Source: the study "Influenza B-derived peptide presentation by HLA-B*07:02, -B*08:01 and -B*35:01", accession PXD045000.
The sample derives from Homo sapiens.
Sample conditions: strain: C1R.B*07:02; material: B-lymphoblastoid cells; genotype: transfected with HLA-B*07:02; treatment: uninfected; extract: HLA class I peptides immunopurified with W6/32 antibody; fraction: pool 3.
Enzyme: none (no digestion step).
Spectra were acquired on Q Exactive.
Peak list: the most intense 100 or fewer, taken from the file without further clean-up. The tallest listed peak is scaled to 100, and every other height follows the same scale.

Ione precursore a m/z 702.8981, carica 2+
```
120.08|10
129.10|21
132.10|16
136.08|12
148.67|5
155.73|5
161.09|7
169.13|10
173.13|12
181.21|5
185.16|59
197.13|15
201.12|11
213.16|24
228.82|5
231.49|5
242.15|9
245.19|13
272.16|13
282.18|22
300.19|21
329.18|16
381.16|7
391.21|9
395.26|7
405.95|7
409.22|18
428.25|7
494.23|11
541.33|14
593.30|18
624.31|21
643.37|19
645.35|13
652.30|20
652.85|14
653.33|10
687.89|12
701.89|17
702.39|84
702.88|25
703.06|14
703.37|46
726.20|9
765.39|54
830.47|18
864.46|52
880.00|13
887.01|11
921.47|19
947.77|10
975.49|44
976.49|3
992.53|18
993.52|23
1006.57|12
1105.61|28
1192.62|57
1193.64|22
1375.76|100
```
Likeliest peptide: LVSLQVLDQHPVG
How sure: secure
PTMs: none; Precursor error: +3.1 ppm; Explained intensity: 47%; Bonds covered: 8 of 12; Observed mass: 1403.782 Da; Residues the ladder does not order: L1-V2, D8-Q9, P11-G13
Ions assigned: {"169.13": "internal PV-CO", "173.13": "internal SL-CO", "185.16": "a2", "197.13": "internal PV", "201.12": "internal SL", "213.16": "b2", "272.16": "y3", "282.18": "b3-H2O", "300.19": "b3", "329.18": "internal SLQ", "391.21": "y4-H2O", "395.26": "b4-H2O", "409.22": "y4", "428.25": "internal VSLQ", "494.23": "internal LDQH", "541.33": "b5", "652.30": "y6", "765.39": "y7", "864.46": "y8", "975.49": "y9-NH3", "976.49": "y9-NH3 iso1", "992.53": "y9", "1105.61": "y10", "1192.62": "y11", "1193.64": "y11 iso1"}